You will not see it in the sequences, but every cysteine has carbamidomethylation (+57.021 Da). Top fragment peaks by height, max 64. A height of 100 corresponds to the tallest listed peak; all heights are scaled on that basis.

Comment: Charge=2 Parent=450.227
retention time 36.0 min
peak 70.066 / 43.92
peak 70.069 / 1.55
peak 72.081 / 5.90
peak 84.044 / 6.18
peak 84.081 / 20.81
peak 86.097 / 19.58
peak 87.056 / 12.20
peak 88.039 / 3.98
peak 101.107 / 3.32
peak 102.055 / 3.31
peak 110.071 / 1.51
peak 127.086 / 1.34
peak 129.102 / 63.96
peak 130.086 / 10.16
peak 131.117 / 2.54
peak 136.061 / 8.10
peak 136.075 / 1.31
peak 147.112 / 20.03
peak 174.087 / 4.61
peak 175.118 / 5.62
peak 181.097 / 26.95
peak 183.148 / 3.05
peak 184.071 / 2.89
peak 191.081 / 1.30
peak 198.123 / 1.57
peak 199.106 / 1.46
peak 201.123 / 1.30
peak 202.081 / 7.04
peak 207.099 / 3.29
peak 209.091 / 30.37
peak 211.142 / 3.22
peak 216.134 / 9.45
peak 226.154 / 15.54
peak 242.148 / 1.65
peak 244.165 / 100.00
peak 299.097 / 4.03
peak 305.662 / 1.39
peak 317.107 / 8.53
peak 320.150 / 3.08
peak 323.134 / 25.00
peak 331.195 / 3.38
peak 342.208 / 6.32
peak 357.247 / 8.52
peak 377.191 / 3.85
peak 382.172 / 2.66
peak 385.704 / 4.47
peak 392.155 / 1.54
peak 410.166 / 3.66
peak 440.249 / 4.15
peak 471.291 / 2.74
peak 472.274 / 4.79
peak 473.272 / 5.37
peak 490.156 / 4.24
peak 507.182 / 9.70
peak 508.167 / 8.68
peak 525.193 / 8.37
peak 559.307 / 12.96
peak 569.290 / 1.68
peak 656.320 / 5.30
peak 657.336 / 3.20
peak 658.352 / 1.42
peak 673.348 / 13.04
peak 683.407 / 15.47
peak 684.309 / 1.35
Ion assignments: y1 = 147.112; y2 = 244.165; y3 = 357.247; y4 = 472.274; y5 = 559.307; y6 = 673.348; y7++ = 385.704; y1-H2O = 129.102; y1-NH3 = 130.086; y2-H2O = 226.154; y6-NH3 = 656.320; y7-NH3++ = 377.191; b2-H2O = 209.091; b3-H2O = 323.134; b4-H2O = 410.166; b5-H2O = 525.193; a1 = 102.055; a2 = 199.106; internal NS-CO = 174.087; internal IP-CO = 183.148; internal NS-H2O = 184.071; internal NS = 202.081; internal IP = 211.142; internal NSD-H2O = 299.097; internal NSD = 317.107; Imm-P = 70.066; Imm-E-H2O = 84.044; Imm-K-NH3 = 84.081; Imm-L/I = 86.097; Imm-N = 87.056; Imm-D = 88.039; Imm-K = 101.107
Top hit: EPNSDIPK
Match confidence: 0.99
Also possible: none in contention
Molecular formula: C38H62N10O15; Matched intensity: 76%; Backbone bonds with an ion: 7 of 7; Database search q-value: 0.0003; Measured neutral mass: 898.439 Da; Order not fixed by the main ion series: none

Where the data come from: Organisms in this study: Macaca mulatta and Rattus norvegicus. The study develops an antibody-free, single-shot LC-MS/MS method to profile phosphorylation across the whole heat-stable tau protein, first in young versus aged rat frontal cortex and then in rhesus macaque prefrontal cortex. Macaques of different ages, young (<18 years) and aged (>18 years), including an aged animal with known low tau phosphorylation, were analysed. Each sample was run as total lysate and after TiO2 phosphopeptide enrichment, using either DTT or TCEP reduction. Conditions of this sample: material: dorsolateral prefrontal cortex; time: 28.6 years of age; age group: aged; extract: heat-stable fraction, total lysate (unenriched). Proteolytic enzyme: trypsin. Spectra from Q Exactive.